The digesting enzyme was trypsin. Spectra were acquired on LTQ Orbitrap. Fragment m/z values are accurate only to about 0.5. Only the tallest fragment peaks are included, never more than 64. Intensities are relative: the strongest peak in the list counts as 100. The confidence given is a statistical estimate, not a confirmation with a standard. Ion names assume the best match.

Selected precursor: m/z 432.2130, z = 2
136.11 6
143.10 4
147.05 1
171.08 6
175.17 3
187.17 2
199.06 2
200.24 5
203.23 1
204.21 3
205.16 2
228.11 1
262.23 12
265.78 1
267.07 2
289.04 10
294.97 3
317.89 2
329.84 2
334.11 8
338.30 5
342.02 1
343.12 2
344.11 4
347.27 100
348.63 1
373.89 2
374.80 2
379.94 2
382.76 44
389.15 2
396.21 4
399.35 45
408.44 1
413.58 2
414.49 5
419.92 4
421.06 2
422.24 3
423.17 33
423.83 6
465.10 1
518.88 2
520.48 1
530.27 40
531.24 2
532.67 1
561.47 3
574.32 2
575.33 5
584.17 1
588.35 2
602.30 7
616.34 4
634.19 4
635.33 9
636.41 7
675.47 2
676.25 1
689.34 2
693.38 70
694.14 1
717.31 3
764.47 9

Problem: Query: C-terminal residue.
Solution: That is arginine (R).

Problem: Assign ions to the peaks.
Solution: y1 175.17 | y2 262.23 | y3 399.35 | y4 530.27 | y5 693.38 | y5²⁺ 347.27 | y6 764.47 | y6²⁺ 382.76 | b2 171.08 | b3 334.11 | b5 602.30 | b6 689.34 | a2 143.10 | precursor-H2O²⁺ 423.17 | Y immonium 136.11 | y4 iso1 531.24

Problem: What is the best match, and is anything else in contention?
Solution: VAYMHSR
Reliability: 0.99
Competing matches: nothing close

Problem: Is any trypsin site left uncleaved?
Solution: None were missed.